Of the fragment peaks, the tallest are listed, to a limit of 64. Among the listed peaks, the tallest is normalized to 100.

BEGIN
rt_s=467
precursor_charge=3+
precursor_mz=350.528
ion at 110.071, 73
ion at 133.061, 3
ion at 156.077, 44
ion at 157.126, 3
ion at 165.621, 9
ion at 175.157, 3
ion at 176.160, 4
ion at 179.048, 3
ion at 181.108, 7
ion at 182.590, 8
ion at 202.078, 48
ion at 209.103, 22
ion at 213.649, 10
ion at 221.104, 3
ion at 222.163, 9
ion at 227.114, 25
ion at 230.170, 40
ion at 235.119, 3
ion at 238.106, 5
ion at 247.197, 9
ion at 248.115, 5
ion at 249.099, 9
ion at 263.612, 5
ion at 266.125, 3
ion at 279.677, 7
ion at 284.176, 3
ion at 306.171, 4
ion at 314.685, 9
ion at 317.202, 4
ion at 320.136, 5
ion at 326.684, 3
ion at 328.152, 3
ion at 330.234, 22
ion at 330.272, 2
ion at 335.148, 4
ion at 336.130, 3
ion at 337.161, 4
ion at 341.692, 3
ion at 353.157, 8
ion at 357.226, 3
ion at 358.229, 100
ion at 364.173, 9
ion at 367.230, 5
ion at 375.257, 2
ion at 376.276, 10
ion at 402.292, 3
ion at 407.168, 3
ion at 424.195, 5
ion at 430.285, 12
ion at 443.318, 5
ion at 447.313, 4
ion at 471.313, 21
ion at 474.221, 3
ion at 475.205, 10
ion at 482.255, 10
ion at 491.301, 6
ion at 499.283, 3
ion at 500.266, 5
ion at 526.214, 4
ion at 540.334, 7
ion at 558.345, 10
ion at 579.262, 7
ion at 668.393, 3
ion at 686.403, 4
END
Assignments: 110.071 (imm H); 156.077 (y(1)); 182.590 (y(3)++); 209.103 (y(2)-H2O); 227.114 (y(2)); 230.170 (cleaved tag); 238.106 (y(4)-NH3++); 266.125 (int. QH); 330.234 (a(1)); 335.148 (int. SQH-H2O); 337.161 (int. QHA); 353.157 (int. SQH); 358.229 (b(1)); 364.173 (y(3)); 424.195 (int. SQHA); 443.318 (a(2)); 471.313 (b(2)); 474.221 (y(4)-H2O); 475.205 (y(4)-NH3); 540.334 (b(3)-H2O); 558.345 (b(3)); 579.262 (y(5)); 668.393 (b(4)-H2O); 686.403 (b(4))
Possible sequences:
1) [+229.1629]-QISQHAH (prob. 99%)
PTMs: a TMT 6/10/11-plex tag on the N-terminus; Calculated mass: 1048.5617 Da; Explained intensity: 64%; Backbone bonds with an ion: 6 of 6; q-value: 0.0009; Order not fixed by the main ion series: none

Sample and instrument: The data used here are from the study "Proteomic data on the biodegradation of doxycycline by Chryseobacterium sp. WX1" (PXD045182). Organism(s): Chryseobacterium sp. P567. The sample: strain: WX1; material: cells; time: 24 h; medium: doxycycline degradation medium. Proteolysis was carried out with trypsin. The peptide ions were fragmented by HCD; the mass spectrometer was Orbitrap Exploris 480.